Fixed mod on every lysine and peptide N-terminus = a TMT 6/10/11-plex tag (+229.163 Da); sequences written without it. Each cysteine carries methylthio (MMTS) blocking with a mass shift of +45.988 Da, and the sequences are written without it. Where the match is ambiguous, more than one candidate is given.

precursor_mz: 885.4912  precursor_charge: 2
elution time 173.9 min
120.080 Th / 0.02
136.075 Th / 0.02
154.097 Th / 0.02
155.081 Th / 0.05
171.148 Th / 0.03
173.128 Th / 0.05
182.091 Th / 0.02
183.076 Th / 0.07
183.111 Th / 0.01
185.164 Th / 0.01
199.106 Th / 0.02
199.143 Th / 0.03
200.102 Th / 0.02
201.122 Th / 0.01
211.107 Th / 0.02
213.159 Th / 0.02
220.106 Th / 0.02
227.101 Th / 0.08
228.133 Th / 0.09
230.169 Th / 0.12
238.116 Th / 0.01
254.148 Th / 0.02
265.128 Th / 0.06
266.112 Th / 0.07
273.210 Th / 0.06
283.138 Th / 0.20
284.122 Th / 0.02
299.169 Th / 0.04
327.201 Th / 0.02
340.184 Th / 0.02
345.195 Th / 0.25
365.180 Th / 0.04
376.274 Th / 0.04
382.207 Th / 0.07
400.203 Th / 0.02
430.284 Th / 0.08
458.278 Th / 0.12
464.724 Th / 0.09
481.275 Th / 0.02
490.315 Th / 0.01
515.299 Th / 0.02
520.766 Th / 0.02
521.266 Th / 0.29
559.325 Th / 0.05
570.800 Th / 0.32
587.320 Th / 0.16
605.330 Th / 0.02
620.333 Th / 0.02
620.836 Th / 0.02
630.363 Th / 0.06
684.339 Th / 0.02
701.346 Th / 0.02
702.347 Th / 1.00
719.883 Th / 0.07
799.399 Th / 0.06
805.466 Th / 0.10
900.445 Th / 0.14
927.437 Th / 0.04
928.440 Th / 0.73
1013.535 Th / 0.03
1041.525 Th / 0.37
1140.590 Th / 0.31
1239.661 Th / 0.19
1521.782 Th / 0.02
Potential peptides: {"DIEDPEIVVQATVL": "high, 90%"}
Molecular formula: C76[13C]4H133N16[15N]O27
Matched intensity: 67%
Backbone bonds with an ion: 9 of 13
Neutral mass: 1768.968 Da
Matched peaks:
m/z 702.347: b4+
m/z 928.440: b6+
m/z 1041.525: b7+
m/z 1140.590: b8+
m/z 345.195: b1+
m/z 1239.661: b9+
m/z 587.320: b3+
m/z 900.445: a6+
m/z 458.278: b2+
m/z 230.169: whole tag
m/z 228.133: internal-VQ
m/z 430.284: a2+
m/z 227.101: internal-PE
m/z 799.399: b5+
m/z 559.325: a3+
m/z 173.128: internal-TV-CO
m/z 299.169: internal-VQA
m/z 1013.535: a7+
m/z 171.148: internal-VV-CO
m/z 199.143: internal-VV
m/z 199.106: internal-PE-CO
m/z 684.339: b4-H2O+
m/z 200.102: internal-QA
m/z 327.201: internal-VVQ
m/z 1521.782: b12-H2O+
m/z 340.184: internal-PEI
m/z 213.159: y2-H2O+
m/z 183.111: internal-TV-H2O
m/z 201.122: internal-TV

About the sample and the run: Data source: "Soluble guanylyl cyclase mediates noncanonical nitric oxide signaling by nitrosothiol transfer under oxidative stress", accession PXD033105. The study's record names Mus musculus and Rattus norvegicus. The enzyme used for digestion was trypsin. The mass spectrometer was Q Exactive HF.